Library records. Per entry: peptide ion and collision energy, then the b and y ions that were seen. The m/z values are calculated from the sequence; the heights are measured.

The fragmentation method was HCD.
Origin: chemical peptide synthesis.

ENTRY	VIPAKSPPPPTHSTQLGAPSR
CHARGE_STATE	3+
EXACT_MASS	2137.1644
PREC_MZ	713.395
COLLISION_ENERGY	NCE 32
#Product m/z  Height  assignment
175.12  58  y1
213.16  67  b2
359.20  46  y3
487.26  61  y5
527.28  82  y10^2+
596.38  38  b6
674.85  293  y13^2+
723.38  392  y14^2+
771.90  999  y15^2+
815.42  237  y16^2+
829.45  51  y8
879.47  46  y17^2+
916.48  92  y9
963.51  199  y19^2+
1053.54  128  y10
1251.64  57  y12
1348.70  102  y13
1445.75  89  y14
//

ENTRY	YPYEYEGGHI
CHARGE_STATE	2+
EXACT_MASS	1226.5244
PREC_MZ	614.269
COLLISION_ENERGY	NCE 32
#Product m/z  Height  assignment
132.10  23  y1
261.12  680  b2
269.16  438  y2
326.18  118  y3
383.20  398  y4
424.19  70  b3
484.21  29  y8^2+
512.25  239  y5
532.74  881  y9^2+
548.72  54  b9^2+
553.23  162  b4
675.31  656  y6
716.29  20  b5
804.35  734  y7
845.34  13  b6
959.38  77  b8
967.42  999  y8
1064.47  278  y9
1096.44  19  b9
//

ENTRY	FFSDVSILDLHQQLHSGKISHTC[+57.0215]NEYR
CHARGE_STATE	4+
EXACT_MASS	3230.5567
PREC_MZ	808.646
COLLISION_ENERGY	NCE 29
#Product m/z  Height  assignment
175.12  123  y1
295.14  840  b2
338.18  343  y2
371.15  182  y5^2+
382.18  145  b3
490.21  65  y7^2+
497.20  337  b4
530.25  29  y13^3+
533.72  49  y8^2+
581.27  38  y4
590.26  51  y9^2+
596.27  84  b5
654.31  25  y10^2+
682.82  74  y11^2+
699.00  214  y17^3+
726.34  200  y12^2+
736.70  219  y18^3+
741.30  88  y5
775.04  308  y19^3+
794.87  215  y13^2+
796.39  54  b7
812.73  522  y20^3+
822.43  38  b14^2+
842.35  185  y6
850.43  289  y21^3+
851.41  260  y14^2+
879.44  999  y22^3+
912.46  300  y23^3+
915.44  137  y15^2+
950.80  180  y24^3+
965.47  30  b25^3+
979.47  235  y16^2+
979.81  845  y25^3+
1028.84  75  y26^3+
1048.00  257  y17^2+
1066.44  227  y8
1104.54  152  y18^2+
1162.05  198  y19^2+
1179.52  117  y9
1218.60  252  y20^2+
1275.14  78  y21^2+
1318.65  107  y22^2+
1364.64  45  y11
1451.67  44  y12
//